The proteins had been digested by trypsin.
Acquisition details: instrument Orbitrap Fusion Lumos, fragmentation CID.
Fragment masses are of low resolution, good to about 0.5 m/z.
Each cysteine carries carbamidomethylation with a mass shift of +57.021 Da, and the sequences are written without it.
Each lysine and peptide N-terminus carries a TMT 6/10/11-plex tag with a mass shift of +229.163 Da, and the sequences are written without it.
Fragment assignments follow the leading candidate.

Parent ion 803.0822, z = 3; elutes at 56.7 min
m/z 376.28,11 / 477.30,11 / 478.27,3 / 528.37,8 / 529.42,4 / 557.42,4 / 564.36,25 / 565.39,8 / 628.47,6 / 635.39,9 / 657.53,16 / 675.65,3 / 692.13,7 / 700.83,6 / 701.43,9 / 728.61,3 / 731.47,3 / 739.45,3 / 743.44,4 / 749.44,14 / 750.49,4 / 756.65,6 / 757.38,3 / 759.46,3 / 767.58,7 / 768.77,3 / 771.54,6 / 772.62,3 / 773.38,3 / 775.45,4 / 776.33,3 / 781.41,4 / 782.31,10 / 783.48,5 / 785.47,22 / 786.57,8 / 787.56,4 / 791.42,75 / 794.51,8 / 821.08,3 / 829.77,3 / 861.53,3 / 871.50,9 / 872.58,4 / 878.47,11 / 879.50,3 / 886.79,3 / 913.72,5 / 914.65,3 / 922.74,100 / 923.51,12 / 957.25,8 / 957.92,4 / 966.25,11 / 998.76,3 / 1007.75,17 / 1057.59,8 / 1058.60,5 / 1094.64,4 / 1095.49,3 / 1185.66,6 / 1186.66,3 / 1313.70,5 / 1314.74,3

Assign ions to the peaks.
376.28 -> y1 +K, 477.30 -> y2 +T, 564.36 -> y3 +S, 635.39 -> y4 +A, 749.44 -> y5 +N, 878.47 -> y6 +E, 1094.64 -> y8 +SE, 557.42 -> b3 +ITI, 628.47 -> b4 +A, 743.44 -> b5 +D, 871.50 -> b6 +Q, 1057.59 -> b8 +GE, 1185.66 -> b9 +Q, 1313.70 -> b10 +Q, 657.53 -> b10^2, 700.83 -> b11^2 +S, 922.74 -> b15^2, 966.25 -> b16^2 +S, 957.25 -> b16-18^2, 478.27 -> y2+i, 565.39 -> y3+i, 750.49 -> y5+i, 872.58 -> b6+i, 879.50 -> y6+i, 1058.60 -> b8+i, 1095.49 -> y8+i, 1186.66 -> b9+i, 1314.74 -> b10+i

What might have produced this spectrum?
ITIADQGEQQSEENASTK [0.99]

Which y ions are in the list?
y1, y2, y3, y4, y5, y6 and y8.